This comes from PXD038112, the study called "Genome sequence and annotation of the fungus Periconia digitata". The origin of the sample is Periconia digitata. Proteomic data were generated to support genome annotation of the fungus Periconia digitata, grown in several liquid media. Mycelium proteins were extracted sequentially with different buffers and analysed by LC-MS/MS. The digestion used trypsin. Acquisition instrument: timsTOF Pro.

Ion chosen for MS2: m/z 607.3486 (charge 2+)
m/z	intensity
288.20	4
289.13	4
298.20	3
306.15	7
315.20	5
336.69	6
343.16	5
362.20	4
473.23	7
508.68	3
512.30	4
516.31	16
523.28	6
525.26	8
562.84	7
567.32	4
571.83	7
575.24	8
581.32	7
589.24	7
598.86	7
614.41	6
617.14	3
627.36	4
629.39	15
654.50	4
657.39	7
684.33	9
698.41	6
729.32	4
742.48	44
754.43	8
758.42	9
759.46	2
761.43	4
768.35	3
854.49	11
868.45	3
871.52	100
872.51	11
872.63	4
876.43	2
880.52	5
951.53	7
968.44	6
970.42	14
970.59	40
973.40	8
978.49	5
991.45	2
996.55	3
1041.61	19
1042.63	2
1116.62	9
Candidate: ATAVELLDLLR
Probability correct: 90%
Source protein: SCD domain-containing protein (PDIGIT_LOCUS14392, A0A9W4USU5); Protein positions: 448-458; Taxon: Periconia digitata; Order not shown by the fragments: D8-L9, L10-R11
Annotation: 288.20: y2, 315.20: y5++, 516.31: y4, 562.84: y10-H2O++, 567.32: b6-H2O, 571.83: y10++, 598.86: precursor-NH3++, 629.39: y5, 698.41: b7, 742.48: y6, 854.49: y7-NH3, 871.52: y7, 970.59: y8, 1041.61: y9